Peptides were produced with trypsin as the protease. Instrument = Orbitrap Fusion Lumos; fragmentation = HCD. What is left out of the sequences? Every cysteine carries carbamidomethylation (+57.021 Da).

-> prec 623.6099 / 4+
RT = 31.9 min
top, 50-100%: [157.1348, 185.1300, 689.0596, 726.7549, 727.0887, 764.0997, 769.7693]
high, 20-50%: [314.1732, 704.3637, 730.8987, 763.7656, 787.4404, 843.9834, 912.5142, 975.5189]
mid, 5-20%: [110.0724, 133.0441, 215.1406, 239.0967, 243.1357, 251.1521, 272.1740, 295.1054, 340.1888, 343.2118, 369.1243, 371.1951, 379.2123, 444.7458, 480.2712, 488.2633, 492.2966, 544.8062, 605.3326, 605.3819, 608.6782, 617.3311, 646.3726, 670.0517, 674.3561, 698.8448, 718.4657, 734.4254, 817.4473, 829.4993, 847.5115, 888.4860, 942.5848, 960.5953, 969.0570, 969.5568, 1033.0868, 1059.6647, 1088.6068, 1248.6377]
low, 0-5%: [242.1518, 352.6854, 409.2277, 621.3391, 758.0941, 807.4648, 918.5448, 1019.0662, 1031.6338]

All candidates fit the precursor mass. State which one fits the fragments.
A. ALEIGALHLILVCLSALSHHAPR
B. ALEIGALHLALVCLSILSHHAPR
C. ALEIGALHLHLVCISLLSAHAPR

A
Count of matched b and y ions: 33 for A, 23 for B and 18 for C.

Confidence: confident, 99%
Peak identities: 272.1740 y2, 343.2118 y3, 480.2712 y4, 617.3311 y5, 704.3637 y6, 352.6854 y6++, 817.4473 y7, 409.2277 y7++, 888.4860 y8, 444.7458 y8++, 975.5189 y9, 488.2633 y9++, 1088.6068 y10, 544.8062 y10++, 1248.6377 y11, 674.3561 y12++, 730.8987 y13++, 787.4404 y14++, 843.9834 y15++, 912.5142 y16++, 608.6782 y16+++, 969.0570 y17++, 646.3726 y17+++, 670.0517 y18+++, 1033.0868 y19++, 689.0596 y19+++, 726.7549 y20+++, 769.7693 y21+++, 807.4648 y22+++, 185.1300 b2, 314.1732 b3, 918.5448 b9, 1031.6338 b10, 157.1348 a2, 215.1406 internal LE-CO, 242.1518 internal IGA, 243.1357 internal LE, 251.1521 internal LH, 371.1951 internal EIGA, 379.2123 internal GALH, 110.0724 H immonium, 133.0441 C(cam) immonium, 727.0887 y20+++ isotope, 969.5568 y17++ isotope